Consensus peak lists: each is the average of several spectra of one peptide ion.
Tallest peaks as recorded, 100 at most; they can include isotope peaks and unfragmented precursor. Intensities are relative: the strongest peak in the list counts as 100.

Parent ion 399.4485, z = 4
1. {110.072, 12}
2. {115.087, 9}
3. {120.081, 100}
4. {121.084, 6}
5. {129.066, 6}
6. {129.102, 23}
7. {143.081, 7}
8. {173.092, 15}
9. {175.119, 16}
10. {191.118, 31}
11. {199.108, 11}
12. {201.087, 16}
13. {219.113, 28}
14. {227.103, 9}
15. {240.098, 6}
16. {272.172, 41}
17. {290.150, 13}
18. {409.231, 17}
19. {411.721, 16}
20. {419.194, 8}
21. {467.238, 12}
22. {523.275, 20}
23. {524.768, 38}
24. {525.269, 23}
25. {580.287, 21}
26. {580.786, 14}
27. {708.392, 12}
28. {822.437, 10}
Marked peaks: 120.08 Imm-F | 272.17 y(2) | 524.77 y(9)++ | 191.12 a(2) | 219.11 b(2) | 525.27 y(9)++ M+1 | 580.29 y(10)-NH3++ | 523.28 y(4) | 409.23 y(3) | 175.12 y(1) | 201.09 int AE | 411.72 y(7)++ | 173.09 int AE-CO | 580.79 y(10)-NH3++ M+1 | 290.15 b(3) | 467.24 y(8)-H2O++ | 110.07 Imm-H | 708.39 y(6) | 199.11 int PE-CO | 822.44 y(7) | 227.10 int PE | 115.09 int AA-CO | 419.19 b(4) | 143.08 int AA | 121.08 Imm-F M+1
Top candidate: FAAEQPENGKNHPR (99%)
Calculated monoisotopic mass: 1593.7648 Da
Share of listed intensity explained: 94%
Order taken from the database: F1-A2, P6-E7, G9-K10

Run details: Taxon: Escherichia coli. The method of fragmentation was HCD.